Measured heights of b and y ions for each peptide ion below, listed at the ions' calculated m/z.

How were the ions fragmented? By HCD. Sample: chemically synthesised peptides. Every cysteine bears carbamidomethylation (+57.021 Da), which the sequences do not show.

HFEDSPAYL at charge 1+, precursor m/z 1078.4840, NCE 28
285.135 <599> b2,
295.165 <49> y2,
414.177 <204> b3,
463.255 <323> y4,
529.204 <499> b4,
550.287 <79> y5,
616.236 <999> b5,
713.289 <85> b6,
784.326 <529> b7,
794.357 <48> y7,
941.425 <45> y8,
947.389 <791> b8

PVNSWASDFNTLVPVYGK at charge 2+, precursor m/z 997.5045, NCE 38
147.113 <96> y1,
197.128 <570> b2,
204.134 <253> y2,
311.171 <304> b3,
367.198 <816> y3,
398.203 <184> b4,
466.266 <81> y4,
563.319 <999> y5,
584.283 <45> b5,
655.320 <40> b6,
662.387 <88> y6,
742.352 <16> b7,
775.471 <15> y7,
857.379 <58> b8,
876.519 <7> y8,
1004.447 <25> b9,
1118.490 <16> b10,
1219.538 <14> b11

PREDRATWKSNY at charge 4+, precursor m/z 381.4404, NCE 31
127.584 <33> b2++,
182.081 <544> y1,
192.106 <11> b3++,
218.782 <57> b5+++,
242.461 <29> b6+++,
249.619 <29> b4++,
254.161 <175> b2,
276.144 <28> b7+++,
296.124 <37> y2,
327.670 <352> b5++,
338.170 <55> b8+++,
363.188 <132> b6++,
380.868 <44> b9+++,
383.156 <13> y3,
383.204 <186> b3,
409.879 <421> b10+++,
413.712 <670> b7++,
447.893 <360> b11+++,
475.901 <52> y11+++,
498.231 <336> b4,
506.752 <999> b8++,
511.251 <121> y4,
570.799 <533> b9++,
614.315 <182> b10++,
635.297 <23> y10++,
826.417 <18> b7,
1012.496 <27> b8

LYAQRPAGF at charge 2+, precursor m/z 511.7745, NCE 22
166.086 <40> y1,
223.108 <36> y2,
277.155 <352> b2,
348.192 <66> b3,
373.701 <46> y7++,
391.198 <69> y4,
400.724 <17> b7++,
429.235 <32> b8++,
455.233 <110> y8++,
476.250 <23> b4,
547.299 <86> y5,
632.352 <80> b5,
675.357 <170> y6,
746.394 <999> y7,
800.441 <31> b7,
857.463 <26> b8,
909.458 <145> y8

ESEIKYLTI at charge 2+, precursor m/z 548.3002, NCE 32
132.102 <930> y1,
217.082 <173> b2,
233.150 <999> y2,
346.124 <195> b3,
459.209 <58> b4,
509.297 <31> y4,
587.304 <39> b5,
637.392 <427> y5,
863.451 <88> b7,
879.519 <72> y7,
964.499 <58> b8,
966.551 <47> y8

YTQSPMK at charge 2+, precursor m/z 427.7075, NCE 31
147.113 <462> y1,
265.118 <148> b2,
278.153 <71> y2,
375.206 <638> y3,
462.238 <465> y4,
590.297 <483> y5,
691.344 <999> y6

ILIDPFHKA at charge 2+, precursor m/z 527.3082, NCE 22
218.150 <212> y2,
227.175 <834> b2,
340.259 <85> b3,
414.224 <286> y7++,
455.286 <198> b4,
470.766 <182> y8++,
599.330 <353> y5,
714.357 <316> y6,
827.441 <999> y7,
940.525 <145> y8

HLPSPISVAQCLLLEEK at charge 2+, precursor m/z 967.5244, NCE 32
147.113 <28> y1,
251.150 <999> b2,
276.155 <52> y2,
405.198 <50> y3,
435.235 <40> b4,
451.758 <23> b9++,
515.788 <9> b10++,
518.282 <69> y4,
595.803 <35> b11++,
631.366 <34> y5,
645.372 <18> b6,
708.887 <10> b13++,
732.404 <8> b7,
744.450 <28> y6,
750.411 <70> y13++,
793.927 <13> y14++,
831.472 <25> b8,
842.453 <68> y15++,
898.995 <26> y16++,
902.509 <21> b9,
904.481 <50> y7,
1030.568 <12> b10,
1032.539 <48> y8,
1103.577 <119> y9,
1190.599 <16> b11,
1202.645 <36> y10,
1289.677 <125> y11,
1303.683 <25> b12,
1402.761 <14> y12,
1416.767 <34> b13,
1499.814 <95> y13,
1529.851 <21> b14,
1586.846 <35> y14,
1658.893 <12> b15,
1683.899 <420> y15

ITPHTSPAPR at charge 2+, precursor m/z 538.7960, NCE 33
175.119 <8> y1,
215.139 <58> b2,
272.172 <7> y2,
343.209 <3> y3,
383.204 <305> y7++,
431.730 <999> y8++,
440.262 <72> y4,
449.251 <10> b4,
451.740 <2> b9++,
482.254 <81> y9++,
527.294 <120> y5,
550.298 <6> b5,
628.341 <320> y6,
637.330 <3> b6,
765.400 <80> y7,
805.420 <2> b8,
862.453 <195> y8,
963.501 <5> y9

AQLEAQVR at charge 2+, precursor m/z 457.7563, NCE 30
175.119 <62> y1,
200.103 <473> b2,
274.187 <29> y2,
313.187 <40> b3,
358.208 <12> y6++,
402.246 <41> y3,
442.230 <18> b4,
473.283 <261> y4,
602.326 <401> y5,
715.410 <999> y6

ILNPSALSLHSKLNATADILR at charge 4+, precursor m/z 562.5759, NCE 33
175.119 <218> y1,
227.175 <741> b2,
288.203 <73> y2,
294.179 <19> y5++,
341.218 <259> b3,
344.703 <22> y6++,
401.235 <14> y11+++,
401.287 <393> y3,
446.921 <53> y12+++,
513.626 <106> y14+++,
516.314 <244> y4,
551.321 <106> y15+++,
557.833 <83> y10++,
575.000 <74> y16+++,
587.351 <450> y5,
596.340 <39> b6,
601.349 <252> y11++,
604.011 <114> y17+++,
631.367 <66> b12++,
636.362 <999> y18+++,
669.878 <565> y12++,
674.376 <121> y19+++,
688.399 <525> y6,
726.420 <232> y13++,
759.436 <342> y7,
769.936 <626> y14++,
796.456 <16> b8,
826.478 <454> y15++,
861.997 <500> y16++,
873.479 <504> y8,
905.513 <609> y17++,
954.039 <374> y18++,
986.563 <357> y9,
1114.658 <115> y10,
1201.690 <189> y11,
1338.749 <64> y12

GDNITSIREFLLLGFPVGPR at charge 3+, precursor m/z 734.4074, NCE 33
173.056 <31> b2,
175.119 <12> y1,
263.161 <141> y5++,
272.172 <16> y2,
287.099 <156> b3,
329.193 <68> y3,
336.695 <37> y6++,
400.183 <52> b4,
421.748 <8> y8++,
428.262 <46> y4,
493.749 <9> b9++,
501.230 <28> b5,
525.314 <523> y5,
567.283 <43> b10++,
623.825 <65> b11++,
672.383 <186> y6,
680.367 <33> b12++,
729.404 <999> y7,
736.909 <5> b13++,
750.938 <32> y13++,
765.420 <10> b14++,
807.480 <32> y14++,
842.488 <354> y8,
850.996 <138> y15++,
857.448 <19> b8,
901.520 <483> y16++,
955.572 <142> y9,
958.062 <54> y17++,
986.490 <29> b9,
1015.083 <24> y18++,
1068.656 <26> y10,
1133.559 <82> b10,
1246.643 <170> b11,
1359.727 <128> b12,
1472.811 <7> b13,
1529.832 <23> b14,
1676.901 <7> b15

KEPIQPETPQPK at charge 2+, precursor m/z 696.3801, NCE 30
147.113 <31> y1,
244.166 <428> y2,
258.145 <97> b2,
355.198 <24> b3,
398.714 <11> y7++,
462.743 <48> y8++,
468.282 <57> b4,
469.277 <176> y4,
567.811 <796> y10++,
570.325 <80> y5,
596.340 <170> b5,
623.327 <6> b11++,
632.333 <83> y11++,
699.367 <29> y6,
796.420 <999> y7,
822.436 <32> b7,
923.483 <78> b8,
924.479 <226> y8,
1037.563 <79> y9,
1134.615 <629> y10,
1148.595 <247> b10,
1245.647 <23> b11,
1263.658 <77> y11